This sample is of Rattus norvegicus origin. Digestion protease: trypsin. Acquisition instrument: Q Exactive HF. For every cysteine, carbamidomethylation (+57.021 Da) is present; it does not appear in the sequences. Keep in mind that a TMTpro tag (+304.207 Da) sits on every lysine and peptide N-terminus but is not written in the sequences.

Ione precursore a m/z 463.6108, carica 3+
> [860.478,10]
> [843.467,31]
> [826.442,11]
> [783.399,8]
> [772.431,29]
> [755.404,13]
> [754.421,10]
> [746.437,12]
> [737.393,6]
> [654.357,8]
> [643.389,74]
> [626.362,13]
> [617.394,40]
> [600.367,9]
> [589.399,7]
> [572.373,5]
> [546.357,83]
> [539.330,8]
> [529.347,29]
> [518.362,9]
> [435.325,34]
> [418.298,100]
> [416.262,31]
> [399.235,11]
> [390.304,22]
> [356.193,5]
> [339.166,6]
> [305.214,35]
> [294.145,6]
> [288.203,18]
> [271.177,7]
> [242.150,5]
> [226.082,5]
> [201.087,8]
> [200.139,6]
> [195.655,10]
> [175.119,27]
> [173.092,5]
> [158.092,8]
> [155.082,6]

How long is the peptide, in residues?
9 residues.

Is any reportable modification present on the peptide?
No, none to report.

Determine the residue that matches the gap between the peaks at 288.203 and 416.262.
Here the gap is 128.059, a match for glutamine (Q) with its residue mass of 128.059.

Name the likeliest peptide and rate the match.
LQAENLQLR
Confidence: 99%

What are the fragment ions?
158.09: y1-NH3
173.09: int. AE-CO
175.12: y1
201.09: int. AE
242.15: int. LQ
271.18: y2-NH3
288.20: y2
305.21: intact tag
356.19: int. NLQ
390.30: a1
399.24: y3-NH3
416.26: y3
418.30: b1
518.36: a2
529.35: y4
546.36: b2
589.40: a3
600.37: b3-NH3
617.39: b3
626.36: y5-NH3
643.39: y5
746.44: b4
754.42: y6-H2O
755.40: y6-NH3
772.43: y6
826.44: y7-NH3
843.47: y7
860.48: b5